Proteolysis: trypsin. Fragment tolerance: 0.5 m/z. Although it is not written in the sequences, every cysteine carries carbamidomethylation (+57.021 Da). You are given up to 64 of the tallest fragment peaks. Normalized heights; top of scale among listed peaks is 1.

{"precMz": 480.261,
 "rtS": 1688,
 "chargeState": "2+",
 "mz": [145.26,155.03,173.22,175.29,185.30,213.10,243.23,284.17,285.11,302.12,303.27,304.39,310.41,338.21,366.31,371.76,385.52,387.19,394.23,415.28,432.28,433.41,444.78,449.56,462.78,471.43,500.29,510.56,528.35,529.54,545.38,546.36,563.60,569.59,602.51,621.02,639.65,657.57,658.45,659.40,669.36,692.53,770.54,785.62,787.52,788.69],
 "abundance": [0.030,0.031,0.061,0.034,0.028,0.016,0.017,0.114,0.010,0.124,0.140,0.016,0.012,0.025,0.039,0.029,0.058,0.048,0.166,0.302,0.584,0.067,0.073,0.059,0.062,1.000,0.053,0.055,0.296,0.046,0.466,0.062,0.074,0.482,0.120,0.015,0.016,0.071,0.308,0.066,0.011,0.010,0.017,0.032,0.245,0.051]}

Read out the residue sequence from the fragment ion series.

With a charge of 2+, the precursor at m/z 480.261 amounts to 958.507 Da as a neutral molecule.

Beginning at water plus a proton (19.018), read the y ions from the C-terminus:
y1 175.29: +156.27 = R
y2 303.27: +127.98 = K/Q
y3 432.28: +129.01 = E
y4 545.38: +113.10 = L/I
y5 658.45: +113.07 = L/I
y6 787.52: +129.07 = E
Gap from the last y ion to MH+: 171.99 = a gap that fits A + T, or D + G (order open)

b series read N-terminus first; origin at a proton (1.007):
b2 173.22: +172.21 = a gap that fits A + T, or D + G (order open)
b3 302.12: +128.90 = E
b4 415.28: +113.16 = L/I
b5 528.35: +113.07 = L/I
From: last b ion; to: whole peptide (MH+ - H2O); difference: 413.15 = a gap, not read here

What the steps support is [172.21 Da]ELLE(K/Q)R; they leave the rest open. Each L may be isoleucine.

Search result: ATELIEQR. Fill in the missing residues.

AT accounts for the 172.21 gap (calc. 172.085).
Total: 958.508 Da calculated, 958.507 Da from the precursor.

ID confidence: 0.99
Assigned peaks:
- prec-H2O²⁺, 471.43
- y3, 432.28
- y4, 545.38
- y5, 658.45
- b4, 415.28
- b5, 528.35
- y6, 787.52
- y6²⁺, 394.23
- y2, 303.27
- b3, 302.12
- b3-H2O, 284.17
- y7²⁺, 444.78
- y3 M+1, 433.41
- y5 M+1, 659.40
- y4 M+1, 546.36
- b2, 173.22
- y6 M+1, 788.69
- b5 M+1, 529.54
- y1, 175.29
- a2, 145.26